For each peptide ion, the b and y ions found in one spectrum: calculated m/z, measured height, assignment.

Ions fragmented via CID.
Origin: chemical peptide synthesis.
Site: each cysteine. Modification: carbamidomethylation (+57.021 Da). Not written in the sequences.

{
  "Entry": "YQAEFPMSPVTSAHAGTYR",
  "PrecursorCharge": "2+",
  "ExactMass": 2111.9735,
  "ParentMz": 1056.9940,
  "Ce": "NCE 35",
  "Mz": [338.182, 363.166, 439.230, 482.236, 492.209, 496.251, 531.770, 567.289, 580.296, 623.812, 639.277, 689.333, 704.347, 736.330, 737.859, 773.853, 775.385, 809.372, 837.883, 862.417, 867.371, 875.914, 888.406, 911.433, 954.403, 963.464, 975.462, 1062.533, 1150.524, 1159.585, 1246.617, 1251.571, 1338.604, 1377.658, 1409.641, 1474.711, 1546.699, 1617.737, 1621.779, 1674.758, 1750.822, 1775.806, 1821.859, 1938.869],
  "relInt": [7, 14, 21, 4, 28, 49, 2, 78, 18, 31, 54, 5, 112, 8, 152, 2, 55, 2, 1, 88, 63, 52, 1, 177, 74, 130, 14, 11, 25, 454, 191, 13, 9, 54, 16, 999, 63, 56, 113, 8, 17, 10, 27, 16],
  "ion": ["y2+", "b3+", "y3+", "y9++", "b4+", "y4+", "y10++", "y5+", "y11++", "y12++", "b5+", "y13++", "y6+", "b6+", "y14++", "b14++", "y7+", "b15++", "b16++", "y8+", "b7+", "y16++", "b17++", "y17++", "b8+", "y9+", "y18++", "y10+", "b10+", "y11+", "y12+", "b11+", "b12+", "y13+", "b13+", "y14+", "b14+", "b15+", "y15+", "b16+", "y16+", "b17+", "y17+", "b18+"]
}

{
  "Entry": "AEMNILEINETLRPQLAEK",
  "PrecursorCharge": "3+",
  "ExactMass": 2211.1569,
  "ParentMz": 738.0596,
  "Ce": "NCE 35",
  "Mz": [276.155, 332.127, 343.198, 347.193, 421.248, 446.170, 460.277, 477.790, 528.314, 559.254, 592.835, 649.857, 672.339, 685.388, 706.399, 764.395, 770.920, 801.381, 812.922, 827.462, 841.489, 884.004, 914.465, 933.493, 941.026, 954.573, 969.012, 1006.546, 1028.508, 1033.533, 1055.621, 1157.551, 1184.663, 1258.598, 1298.706, 1371.682, 1411.790, 1527.784],
  "relInt": [1, 8, 1, 1, 10, 21, 2, 11, 12, 119, 12, 84, 40, 19, 139, 11, 289, 20, 1, 999, 2, 137, 14, 3, 213, 2, 1, 352, 3, 5, 1, 2, 1, 2, 1, 1, 1, 1],
  "ion": ["y2+", "b3+", "y6++", "y3+", "y7++", "b4+", "y4+", "y8++", "y9++", "b5+", "y10++", "y11++", "b6+", "y6+", "y12++", "b13++", "y13++", "b7+", "b14++", "y14++", "y7+", "y15++", "b8+", "b16++", "y16++", "y8+", "b17++", "y17++", "b9+", "b18++", "y9+", "b10+", "y10+", "b11+", "y11+", "b12+", "y12+", "b13+"]
}

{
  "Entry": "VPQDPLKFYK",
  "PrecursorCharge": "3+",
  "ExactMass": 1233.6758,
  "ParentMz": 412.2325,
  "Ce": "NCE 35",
  "Mz": [147.113, 197.128, 229.126, 293.173, 310.176, 325.187, 389.727, 398.242, 440.214, 455.755, 457.245, 519.785, 537.267, 544.792, 568.311, 585.340, 650.351, 698.424, 778.446, 795.476, 910.503, 925.514, 1038.562],
  "relInt": [2, 12, 1, 2, 2, 2, 31, 288, 130, 8, 8, 116, 3, 3, 999, 6, 6, 1, 2, 6, 4, 1, 1],
  "ion": ["y1+", "b2+", "y3++", "y4++", "y2+", "b3+", "b7++", "y6++", "b4+", "y7++", "y3+", "y8++", "b5+", "b9++", "y9++", "y4+", "b6+", "y5+", "b7+", "y6+", "y7+", "b8+", "y8+"]
}

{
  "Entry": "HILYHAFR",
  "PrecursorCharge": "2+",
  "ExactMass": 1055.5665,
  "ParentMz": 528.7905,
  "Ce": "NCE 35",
  "Mz": [175.119, 251.150, 264.152, 265.645, 322.187, 332.682, 347.177, 364.234, 368.200, 393.224, 403.719, 441.735, 460.261, 530.283, 664.357, 693.347, 735.394, 806.431, 882.462, 919.515],
  "relInt": [14, 321, 1, 3, 21, 2, 45, 51, 4, 42, 10, 5, 156, 1, 21, 268, 18, 999, 25, 128],
  "ion": ["y1+", "b2+", "b4++", "y4++", "y2+", "b5++", "y5++", "b3+", "b6++", "y3+", "y6++", "b7++", "y7++", "y4+", "b5+", "y5+", "b6+", "y6+", "b7+", "y7+"]
}

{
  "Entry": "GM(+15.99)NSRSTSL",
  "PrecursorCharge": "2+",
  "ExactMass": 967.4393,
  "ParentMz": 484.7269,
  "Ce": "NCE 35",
  "Mz": [205.064, 219.134, 282.161, 319.107, 320.182, 325.140, 375.664, 382.698, 406.139, 407.214, 419.180, 456.216, 562.240, 563.315, 649.272, 650.347, 750.320, 764.390, 837.352, 911.425],
  "relInt": [196, 637, 136, 67, 59, 29, 89, 36, 110, 165, 740, 92, 329, 253, 177, 235, 999, 779, 331, 1],
  "ion": ["b2+", "y2+", "y5++", "b3+", "y3+", "b6++", "b7++", "y7++", "b4+", "y4+", "b8++", "y8++", "b5+", "y5+", "b6+", "y6+", "b7+", "y7+", "b8+", "y8+"]
}

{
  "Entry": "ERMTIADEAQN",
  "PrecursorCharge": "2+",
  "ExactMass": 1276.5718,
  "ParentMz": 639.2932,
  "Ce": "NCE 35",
  "Mz": [261.119, 286.151, 316.165, 332.156, 409.197, 417.191, 461.199, 473.719, 509.237, 518.239, 573.266, 574.772, 576.226, 631.323, 647.263, 702.360, 760.347, 817.387, 861.395, 946.430, 992.435, 1017.467, 1145.526, 1148.536],
  "relInt": [84, 38, 57, 77, 19, 64, 92, 66, 413, 199, 999, 34, 155, 804, 53, 387, 62, 279, 33, 392, 37, 407, 75, 7],
  "ion": ["y2+", "b2+", "b5++", "y3+", "b7++", "b3+", "y4+", "b8++", "b9++", "b4+", "b10++", "y10++", "y5+", "b5+", "y6+", "b6+", "y7+", "b7+", "y8+", "b8+", "y9+", "b9+", "b10+", "y10+"]
}

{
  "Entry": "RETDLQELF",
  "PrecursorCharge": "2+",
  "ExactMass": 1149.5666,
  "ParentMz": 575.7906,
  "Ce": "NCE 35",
  "Mz": [166.086, 279.170, 286.151, 308.158, 372.188, 387.199, 408.213, 436.709, 493.251, 502.226, 536.271, 615.310, 649.356, 743.368, 764.383, 865.430, 872.411, 985.495],
  "relInt": [33, 82, 14, 2, 13, 6, 35, 230, 999, 207, 32, 33, 7, 78, 3, 20, 344, 158],
  "ion": ["y1+", "y2+", "b2+", "b5++", "b6++", "b3+", "y3+", "b7++", "b8++", "b4+", "y4+", "b5+", "y5+", "b6+", "y6+", "y7+", "b7+", "b8+"]
}

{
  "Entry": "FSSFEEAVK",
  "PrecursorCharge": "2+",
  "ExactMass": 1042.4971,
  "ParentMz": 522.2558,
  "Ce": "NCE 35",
  "Mz": [147.113, 235.108, 246.181, 288.155, 317.218, 322.140, 361.690, 405.206, 446.261, 448.722, 469.208, 575.304, 598.251, 722.372, 727.293, 798.330, 809.404, 896.436, 897.399],
  "relInt": [2, 293, 26, 1, 24, 12, 2, 51, 55, 11, 20, 167, 16, 175, 11, 16, 999, 151, 146],
  "ion": ["y1+", "b2+", "y2+", "y5++", "y3+", "b3+", "y6++", "y7++", "y4+", "y8++", "b4+", "y5+", "b5+", "y6+", "b6+", "b7+", "y7+", "y8+", "b8+"]
}

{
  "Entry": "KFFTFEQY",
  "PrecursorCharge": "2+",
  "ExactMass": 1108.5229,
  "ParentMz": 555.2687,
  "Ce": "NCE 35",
  "Mz": [182.081, 262.647, 276.171, 310.140, 336.181, 400.703, 423.239, 439.182, 464.732, 524.287, 586.251, 671.355, 687.298, 800.398, 834.367, 928.456, 981.435],
  "relInt": [260, 1, 65, 160, 2, 39, 315, 131, 190, 307, 143, 426, 262, 486, 98, 999, 10],
  "ion": ["y1+", "b4++", "b2+", "y2+", "b5++", "b6++", "b3+", "y3+", "b7++", "b4+", "y4+", "b5+", "y5+", "b6+", "y6+", "b7+", "y7+"]
}

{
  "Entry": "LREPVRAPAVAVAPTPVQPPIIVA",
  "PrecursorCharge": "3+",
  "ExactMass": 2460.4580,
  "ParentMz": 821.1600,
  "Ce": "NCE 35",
  "Mz": [270.192, 298.182, 302.207, 376.232, 399.235, 415.292, 495.796, 496.288, 512.344, 545.330, 580.849, 595.356, 609.397, 630.383, 665.901, 714.428, 737.456, 764.952, 813.478, 836.524, 863.012, 919.547, 927.041, 933.577, 975.568, 983.596, 990.584, 1024.094, 1034.625, 1080.636, 1089.653, 1096.644, 1131.677, 1137.178, 1160.690, 1186.712, 1202.714, 1259.758, 1301.783, 1330.795, 1372.820, 1427.848, 1625.949, 1639.978],
  "relInt": [2, 1, 9, 6, 2, 4, 10, 10, 5, 18, 19, 9, 219, 148, 131, 36, 89, 114, 7, 15, 217, 72, 999, 44, 83, 31, 15, 10, 20, 169, 11, 16, 52, 343, 4, 15, 33, 5, 8, 2, 8, 3, 1, 1],
  "ion": ["b2+", "b5++", "y3+", "b6++", "b3+", "y4+", "b9++", "b4+", "y5+", "b10++", "b11++", "b5+", "y6+", "b12++", "b13++", "b14++", "y7+", "b15++", "b16++", "y8+", "b17++", "b8+", "b18++", "y9+", "b19++", "y20++", "b9+", "b20++", "y10+", "b21++", "b10+", "y22++", "y11+", "b22++", "b11+", "b23++", "y12+", "b12+", "y13+", "b13+", "y14+", "b14+", "b16+", "y17+"]
}

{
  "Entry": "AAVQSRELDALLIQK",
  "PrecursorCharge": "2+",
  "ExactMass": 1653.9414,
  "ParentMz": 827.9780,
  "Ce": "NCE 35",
  "Mz": [242.150, 275.171, 370.208, 388.255, 428.238, 457.241, 457.289, 485.751, 501.340, 521.270, 521.811, 577.812, 613.342, 614.424, 634.354, 643.377, 685.461, 690.896, 707.407, 742.384, 754.925, 756.941, 792.459, 800.488, 855.468, 913.572, 970.495, 1041.532, 1042.614, 1154.616, 1198.715, 1267.700, 1285.747, 1380.785, 1508.843],
  "relInt": [18, 77, 6, 117, 7, 18, 18, 57, 106, 223, 223, 155, 38, 82, 164, 30, 719, 59, 32, 107, 53, 61, 84, 131, 96, 66, 999, 250, 107, 482, 15, 598, 28, 623, 181],
  "ion": ["b3+", "y2+", "b4+", "y3+", "b8++", "b5+", "y8++", "b9++", "y4+", "b10++", "y9++", "b11++", "b6+", "y5+", "b12++", "y11++", "y6+", "b13++", "y12++", "b7+", "b14++", "y13++", "y14++", "y7+", "b8+", "y8+", "b9+", "b10+", "y9+", "b11+", "y10+", "b12+", "y11+", "b13+", "b14+"]
}